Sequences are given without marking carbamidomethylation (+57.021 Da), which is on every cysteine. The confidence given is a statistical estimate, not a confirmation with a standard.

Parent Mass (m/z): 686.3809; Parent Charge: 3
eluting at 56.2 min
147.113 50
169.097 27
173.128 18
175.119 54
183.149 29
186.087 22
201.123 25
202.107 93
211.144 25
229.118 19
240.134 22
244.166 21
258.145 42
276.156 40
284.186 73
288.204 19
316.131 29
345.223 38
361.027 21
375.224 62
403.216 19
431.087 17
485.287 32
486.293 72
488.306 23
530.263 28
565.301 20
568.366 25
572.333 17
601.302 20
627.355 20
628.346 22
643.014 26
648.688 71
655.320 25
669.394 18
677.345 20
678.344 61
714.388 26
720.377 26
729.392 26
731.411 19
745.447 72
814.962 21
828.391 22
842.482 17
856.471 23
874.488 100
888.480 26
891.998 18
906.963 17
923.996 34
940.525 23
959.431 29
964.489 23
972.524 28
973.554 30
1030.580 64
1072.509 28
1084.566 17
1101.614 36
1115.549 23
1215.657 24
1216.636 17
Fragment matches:
147.113: y1 +K
276.156: y2 +E
375.224: y3 +V
488.306: y4 +I
745.447: y7 +GSL
874.488: y8 +E
973.554: y9 +V
1030.580: y10 +G
1101.614: y11 +A
1215.657: y12 +N
814.962: y16++
888.480: y17++ +M[+15.9949]
923.996: y18++ +A
972.524: y19++ +P
648.688: y19+++
211.144: b2 +IP
530.263: b5 +AM[+15.9949]T
714.388: b7 +IA
842.482: b8 +K
1084.566: b11 +NAG
258.145: y2-H2O
856.471: y8-H2O
891.998: y18-CH4SO++
940.525: y19-CH4SO++
183.149: a2
169.097: int PA
173.128: int SL-CO
186.087: int NA
201.123: int SL
229.118: int VE
316.131: int PAM[+15.9949]
601.302: int PAM[+15.9949]TIA
Peptide matches: {"IPAM[+15.9949]TIAKNAGVEGSLIVEK": 0.99}
Chemical formula: C90H157N23O29S
Calculated mass: 2056.1238 Da
Precursor mass error: -1.4 ppm
Explained intensity: 53%
Stretches of unproven order: I6-A7, G14-L16

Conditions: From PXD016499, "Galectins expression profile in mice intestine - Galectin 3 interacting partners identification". The sample derives from Mus musculus. Conditions of this sample: strain: C57BL/6; material: jejunum enterocytes. The proteins were cleaved with trypsin. Fragmented using HCD.